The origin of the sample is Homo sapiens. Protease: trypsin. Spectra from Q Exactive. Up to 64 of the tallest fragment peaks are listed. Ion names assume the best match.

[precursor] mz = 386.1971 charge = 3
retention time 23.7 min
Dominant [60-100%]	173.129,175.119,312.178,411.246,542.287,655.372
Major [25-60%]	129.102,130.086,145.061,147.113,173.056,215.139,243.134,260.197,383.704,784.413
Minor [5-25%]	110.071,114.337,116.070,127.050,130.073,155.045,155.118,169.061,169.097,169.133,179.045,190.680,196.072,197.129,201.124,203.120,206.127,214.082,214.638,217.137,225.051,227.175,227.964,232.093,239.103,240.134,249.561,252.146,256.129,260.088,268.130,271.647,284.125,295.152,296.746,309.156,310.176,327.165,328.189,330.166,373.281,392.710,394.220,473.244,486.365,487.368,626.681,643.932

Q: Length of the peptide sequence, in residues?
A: 10 amino acid residues.

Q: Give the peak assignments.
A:
m/z 175.119: y1
m/z 312.178: y2
m/z 411.246: y3
m/z 206.127: y3(2+)
m/z 542.287: y4
m/z 271.647: y4(2+)
m/z 655.372: y5
m/z 328.189: y5(2+)
m/z 784.413: y6
m/z 392.710: y6(2+)
m/z 173.056: b2
m/z 260.088: b3
m/z 295.152: y2-NH3
m/z 394.220: y3-NH3
m/z 383.704: y6-H2O(2+)
m/z 155.045: b2-H2O
m/z 145.061: a2
m/z 232.093: a3
m/z 173.129: internal-SL-CO
m/z 201.124: internal-SL
m/z 215.139: internal-LE-CO
m/z 243.134: internal-LE
m/z 330.166: internal-SLE
m/z 473.244: internal-ELMV
m/z 110.071: imm(H)

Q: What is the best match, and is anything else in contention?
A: {"DGSLELMVHR": 0.99}

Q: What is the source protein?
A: Lysosomal alpha-mannosidase (MAN2B1, O00754), residues 806 to 815.

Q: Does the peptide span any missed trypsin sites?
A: Zero missed sites.